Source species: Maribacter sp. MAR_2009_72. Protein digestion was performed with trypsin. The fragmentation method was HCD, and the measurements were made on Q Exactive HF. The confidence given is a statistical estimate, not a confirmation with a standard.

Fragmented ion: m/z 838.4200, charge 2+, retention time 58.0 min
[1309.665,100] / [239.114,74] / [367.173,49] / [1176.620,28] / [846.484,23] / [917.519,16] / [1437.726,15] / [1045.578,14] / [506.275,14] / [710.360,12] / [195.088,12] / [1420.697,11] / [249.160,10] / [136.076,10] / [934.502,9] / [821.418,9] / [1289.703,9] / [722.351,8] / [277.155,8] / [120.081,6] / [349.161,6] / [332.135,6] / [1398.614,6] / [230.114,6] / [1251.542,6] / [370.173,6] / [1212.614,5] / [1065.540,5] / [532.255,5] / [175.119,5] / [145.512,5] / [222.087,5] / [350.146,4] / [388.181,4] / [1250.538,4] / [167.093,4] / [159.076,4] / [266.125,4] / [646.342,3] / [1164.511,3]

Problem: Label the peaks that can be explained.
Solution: [(120.081, "F immonium"), (175.119, "y1"), (239.114, "b2"), (266.125, "int HQ"), (349.161, "b3-H2O"), (350.146, "b3-NH3"), (367.173, "b3"), (506.275, "y4"), (710.360, "y12-H2O^2"), (722.351, "y6"), (821.418, "y7"), (934.502, "y8"), (1065.540, "y9"), (1212.614, "y10"), (1309.665, "y11"), (1420.697, "y12-NH3"), (1437.726, "y12")]

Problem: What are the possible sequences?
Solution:
  THQPFMLVTDMSLR	0.99
Further peaks fit a co-eluting peptide: SATQIMQAPIQYLGR (2+), giving b2 159.076, b4 388.181, y7 846.484, y8 917.519, y9 1045.578, y10 1176.620, y11 1289.703